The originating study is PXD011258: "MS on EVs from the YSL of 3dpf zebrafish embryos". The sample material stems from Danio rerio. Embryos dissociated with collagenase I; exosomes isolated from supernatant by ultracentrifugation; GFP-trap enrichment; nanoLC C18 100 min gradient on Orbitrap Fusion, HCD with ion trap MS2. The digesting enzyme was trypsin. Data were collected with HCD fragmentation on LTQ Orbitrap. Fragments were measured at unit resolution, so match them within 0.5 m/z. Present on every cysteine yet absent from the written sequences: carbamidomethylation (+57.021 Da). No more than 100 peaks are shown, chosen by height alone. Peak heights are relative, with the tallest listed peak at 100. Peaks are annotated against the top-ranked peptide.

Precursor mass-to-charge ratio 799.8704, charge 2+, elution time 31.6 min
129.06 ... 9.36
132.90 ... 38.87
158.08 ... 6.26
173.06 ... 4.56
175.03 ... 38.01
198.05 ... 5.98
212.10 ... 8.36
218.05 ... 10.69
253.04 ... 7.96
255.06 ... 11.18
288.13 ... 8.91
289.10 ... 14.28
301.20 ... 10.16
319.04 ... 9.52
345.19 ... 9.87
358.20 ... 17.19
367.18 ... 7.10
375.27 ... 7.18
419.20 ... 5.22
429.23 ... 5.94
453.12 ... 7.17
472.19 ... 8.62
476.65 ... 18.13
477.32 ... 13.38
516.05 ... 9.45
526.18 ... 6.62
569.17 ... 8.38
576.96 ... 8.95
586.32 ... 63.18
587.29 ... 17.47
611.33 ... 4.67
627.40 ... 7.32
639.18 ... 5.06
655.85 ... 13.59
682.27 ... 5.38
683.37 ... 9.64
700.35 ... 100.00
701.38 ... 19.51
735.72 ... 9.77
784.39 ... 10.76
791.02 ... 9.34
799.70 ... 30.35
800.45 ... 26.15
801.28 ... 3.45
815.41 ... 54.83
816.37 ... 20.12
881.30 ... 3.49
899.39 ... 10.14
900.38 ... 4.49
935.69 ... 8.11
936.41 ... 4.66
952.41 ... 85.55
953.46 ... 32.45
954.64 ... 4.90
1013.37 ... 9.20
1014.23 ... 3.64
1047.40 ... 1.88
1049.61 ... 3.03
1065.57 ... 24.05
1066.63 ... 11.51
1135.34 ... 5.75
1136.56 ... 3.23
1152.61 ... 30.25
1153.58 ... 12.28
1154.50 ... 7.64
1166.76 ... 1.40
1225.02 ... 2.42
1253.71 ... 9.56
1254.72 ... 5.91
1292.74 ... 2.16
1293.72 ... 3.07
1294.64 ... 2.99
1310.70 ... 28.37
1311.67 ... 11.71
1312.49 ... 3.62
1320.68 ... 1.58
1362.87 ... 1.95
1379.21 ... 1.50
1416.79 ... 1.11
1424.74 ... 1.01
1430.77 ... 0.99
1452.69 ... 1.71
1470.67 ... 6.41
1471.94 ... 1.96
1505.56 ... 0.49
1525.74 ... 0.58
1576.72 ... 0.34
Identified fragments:
m/z 175.03: y1
m/z 288.13: y2
m/z 375.27: y3
m/z 586.32: y5
m/z 700.35: y6
m/z 815.41: y7
m/z 952.41: y8
m/z 476.65: y8^2
m/z 1065.57: y9
m/z 1152.61: y10
m/z 576.96: y10^2
m/z 1253.71: y11
m/z 627.40: y11^2
m/z 1310.70: y12
m/z 655.85: y12^2
m/z 1470.67: y13
m/z 735.72: y13^2
m/z 129.06: b2
m/z 289.10: b3
m/z 784.39: b8
m/z 899.39: b9
m/z 1013.37: b10
m/z 158.08: y1-17
m/z 358.20: y3-17
m/z 472.19: y4-17
m/z 683.37: y6-17
m/z 1292.74: y12-18
m/z 1452.69: y13-18
m/z 429.23: b5-18
m/z 881.30: b9-18
m/z 419.20: a5
m/z 791.02: precursor-18^2
m/z 587.29: y5 iso1
m/z 701.38: y6 iso1
m/z 816.37: y7 iso1
m/z 900.38: b9 iso1
m/z 953.46: y8 iso1
m/z 1014.23: b10 iso1
m/z 1066.63: y9 iso1
m/z 1153.58: y10 iso1
m/z 1254.72: y11 iso1
m/z 1311.67: y12 iso1
Best candidate: GACGTSLHDNPNSLR [99%]
Monoisotopic mass: 1597.7267 Da; Precursor mass error: -0.3 ppm; Backbone bonds with an ion: 12 of 14; Protein match: Serine protease HTRA1A (htra1a, Q6GMI0); Position in protein: 151-165; Residues the ladder does not order: G1-A2, P11-N12